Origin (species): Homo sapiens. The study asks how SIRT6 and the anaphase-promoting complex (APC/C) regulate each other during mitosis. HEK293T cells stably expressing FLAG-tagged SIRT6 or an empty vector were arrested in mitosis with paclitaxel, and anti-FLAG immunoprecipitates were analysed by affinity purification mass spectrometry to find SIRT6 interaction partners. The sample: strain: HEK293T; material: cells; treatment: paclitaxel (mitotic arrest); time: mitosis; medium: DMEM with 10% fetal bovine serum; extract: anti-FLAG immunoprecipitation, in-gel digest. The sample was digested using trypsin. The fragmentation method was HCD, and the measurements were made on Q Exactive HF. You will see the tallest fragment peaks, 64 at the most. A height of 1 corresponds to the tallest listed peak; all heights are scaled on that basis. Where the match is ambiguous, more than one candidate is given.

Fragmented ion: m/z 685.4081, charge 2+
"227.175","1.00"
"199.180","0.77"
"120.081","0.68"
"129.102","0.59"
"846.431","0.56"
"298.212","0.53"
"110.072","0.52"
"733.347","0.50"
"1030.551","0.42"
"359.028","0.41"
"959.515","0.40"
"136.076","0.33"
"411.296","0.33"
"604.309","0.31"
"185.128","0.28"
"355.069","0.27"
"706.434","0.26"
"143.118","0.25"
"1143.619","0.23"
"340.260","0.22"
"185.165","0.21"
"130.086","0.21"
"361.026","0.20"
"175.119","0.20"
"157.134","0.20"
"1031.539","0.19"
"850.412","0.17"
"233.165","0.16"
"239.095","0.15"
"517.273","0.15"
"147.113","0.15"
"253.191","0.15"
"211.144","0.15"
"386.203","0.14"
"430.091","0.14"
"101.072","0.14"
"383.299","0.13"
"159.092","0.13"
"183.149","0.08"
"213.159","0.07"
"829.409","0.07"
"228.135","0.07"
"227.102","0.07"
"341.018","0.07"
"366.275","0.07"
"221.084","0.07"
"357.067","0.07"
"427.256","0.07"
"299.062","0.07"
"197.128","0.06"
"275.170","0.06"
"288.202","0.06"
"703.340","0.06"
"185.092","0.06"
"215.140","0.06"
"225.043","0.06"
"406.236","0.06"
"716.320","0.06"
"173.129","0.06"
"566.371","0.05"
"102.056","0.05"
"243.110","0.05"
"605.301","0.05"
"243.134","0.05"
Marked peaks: imm(Q) = 101.07; imm(E) = 102.06; y1-H2O = 129.10; y1-NH3 = 130.09; y1 = 147.11; internal-IA-CO = 157.13; internal-IA = 185.13; a2 = 199.18; internal-LE-CO = 215.14; b2 = 227.18; internal-NQ = 243.11; internal-LE = 243.13; y2 = 275.17; internal-LIA = 298.21; b3 = 340.26; a4 = 383.30; y3-NH3 = 386.20; b4 = 411.30; internal-ALLE = 427.26; y4 = 517.27; y5 = 604.31; y6-NH3 = 716.32; y6 = 733.35; y7-NH3 = 829.41; y7 = 846.43; y8 = 959.52; y9 = 1030.55
Interpretation: LLIALLESNQQK
Probability: 99%
Other possibilities: none found
Modifications: none; Molecular formula: C61H108N16O19; Calculated mass: 1368.7977 Da; Matched intensity: 56%; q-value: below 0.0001; Source protein: Serine--tRNA ligase, mitochondrial (SARS2, Q9NP81); Residues: 460-471; Neutral mass: 1368.802 Da; Order not fixed by the main ion series: N9-Q10